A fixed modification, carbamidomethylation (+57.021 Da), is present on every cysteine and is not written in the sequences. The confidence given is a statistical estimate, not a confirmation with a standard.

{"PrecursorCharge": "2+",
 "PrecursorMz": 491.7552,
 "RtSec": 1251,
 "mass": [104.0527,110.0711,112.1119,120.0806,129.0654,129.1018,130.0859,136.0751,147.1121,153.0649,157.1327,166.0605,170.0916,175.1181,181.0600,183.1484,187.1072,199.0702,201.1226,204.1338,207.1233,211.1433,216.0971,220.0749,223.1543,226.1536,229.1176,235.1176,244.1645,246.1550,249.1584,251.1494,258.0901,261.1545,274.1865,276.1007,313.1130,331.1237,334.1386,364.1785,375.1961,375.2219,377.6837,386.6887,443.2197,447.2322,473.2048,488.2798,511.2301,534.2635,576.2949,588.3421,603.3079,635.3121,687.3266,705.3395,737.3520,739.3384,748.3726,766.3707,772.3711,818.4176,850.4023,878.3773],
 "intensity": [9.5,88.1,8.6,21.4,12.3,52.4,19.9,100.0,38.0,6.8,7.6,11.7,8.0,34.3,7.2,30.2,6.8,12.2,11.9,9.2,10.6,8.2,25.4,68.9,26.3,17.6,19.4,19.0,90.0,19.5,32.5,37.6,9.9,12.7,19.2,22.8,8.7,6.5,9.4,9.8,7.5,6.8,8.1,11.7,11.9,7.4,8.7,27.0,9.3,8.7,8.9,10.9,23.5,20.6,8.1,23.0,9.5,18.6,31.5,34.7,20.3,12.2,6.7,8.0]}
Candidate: HLMEIDPK 0.90
Mods: none | Calculated monoisotopic mass: 981.4954 Da | Explained intensity: 32% | Bonds covered: 4 of 7 | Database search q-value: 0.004 | Measured neutral mass: 981.496 Da | Order not shown by the fragments: H1-L2, M3-E4, I5-D6
Identified fragments:
  104.0527 immonium M
  110.0711 immonium H
  129.1018 y1-H2O
  130.0859 y1-NH3
  147.1121 y1
  223.1543 a2
  226.1536 y2-H2O
  244.1645 y2
  251.1494 b2
  364.1785 b3-H2O
  511.2301 b4
  739.3384 b6

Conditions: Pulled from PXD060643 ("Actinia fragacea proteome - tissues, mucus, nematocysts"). The sample derives from Actinia fragacea. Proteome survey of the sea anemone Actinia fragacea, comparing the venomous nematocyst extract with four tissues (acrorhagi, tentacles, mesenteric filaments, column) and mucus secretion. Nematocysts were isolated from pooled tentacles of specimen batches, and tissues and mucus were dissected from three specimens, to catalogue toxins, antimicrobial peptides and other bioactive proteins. Enzyme: trypsin. Analysis was carried out on Q Exactive HF.